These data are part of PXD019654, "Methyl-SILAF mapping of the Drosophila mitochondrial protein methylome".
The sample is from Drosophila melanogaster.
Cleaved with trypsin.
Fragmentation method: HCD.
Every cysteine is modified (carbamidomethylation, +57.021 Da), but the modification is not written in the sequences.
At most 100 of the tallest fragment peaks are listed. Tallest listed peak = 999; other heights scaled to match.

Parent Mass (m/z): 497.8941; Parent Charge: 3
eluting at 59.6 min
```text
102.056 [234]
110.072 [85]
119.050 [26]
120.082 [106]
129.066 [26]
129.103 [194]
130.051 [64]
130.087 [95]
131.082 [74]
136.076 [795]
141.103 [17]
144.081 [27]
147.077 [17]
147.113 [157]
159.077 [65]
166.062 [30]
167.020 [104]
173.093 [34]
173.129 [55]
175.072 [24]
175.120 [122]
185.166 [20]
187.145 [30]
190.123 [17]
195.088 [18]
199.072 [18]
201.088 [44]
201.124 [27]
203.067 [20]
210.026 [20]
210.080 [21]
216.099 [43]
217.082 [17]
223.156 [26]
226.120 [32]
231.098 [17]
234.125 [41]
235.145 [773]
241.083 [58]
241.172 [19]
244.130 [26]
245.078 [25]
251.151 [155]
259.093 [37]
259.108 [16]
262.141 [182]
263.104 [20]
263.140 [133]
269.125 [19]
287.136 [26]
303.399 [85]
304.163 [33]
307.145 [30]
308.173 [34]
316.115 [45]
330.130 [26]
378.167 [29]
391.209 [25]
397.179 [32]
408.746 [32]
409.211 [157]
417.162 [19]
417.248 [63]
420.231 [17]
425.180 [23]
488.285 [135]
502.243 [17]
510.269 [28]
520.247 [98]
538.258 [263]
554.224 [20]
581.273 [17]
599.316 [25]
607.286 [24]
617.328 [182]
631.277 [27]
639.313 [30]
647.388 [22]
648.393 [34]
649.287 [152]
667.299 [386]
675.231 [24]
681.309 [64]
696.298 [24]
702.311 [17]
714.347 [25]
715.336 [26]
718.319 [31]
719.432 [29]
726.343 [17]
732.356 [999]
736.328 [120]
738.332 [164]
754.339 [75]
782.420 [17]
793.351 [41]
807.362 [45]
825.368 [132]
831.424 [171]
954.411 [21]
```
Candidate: LHGTEESAEEFDK (99%)
Elemental formula: C63H94N16O26
Cleavages seen: 9 of 12
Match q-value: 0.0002
Protein: Cytochrome c oxidase subunit 5A, mitochondrial (COX5A, Q94514)
Protein positions: 30-42
Observed mass: 1490.660 Da
Peptide ends: one end was not made by the enzyme
Residues the ladder does not order: L1-H2, T4-E5, E10-F11
Peak annotations: 147.11 (y1), 262.14 (y2), 738.33 (y6), 251.15 (b2), 308.17 (b3), 538.26 (b5), 667.30 (b6), 754.34 (b7), 825.37 (b8), 954.41 (b9), 129.10 (y1-H2O), 130.09 (y1-NH3), 244.13 (y2-H2O), 391.21 (b4-H2O), 520.25 (b5-H2O), 649.29 (b6-H2O), 736.33 (b7-H2O), 807.36 (b8-H2O), 223.16 (a2), 510.27 (a5), 639.31 (a6), 726.34 (a7), 330.13 (internal AEE), 417.16 (internal GTEE), 425.18 (internal HGTE), 102.06 (imm. E), 110.07 (imm. H), 120.08 (imm. F)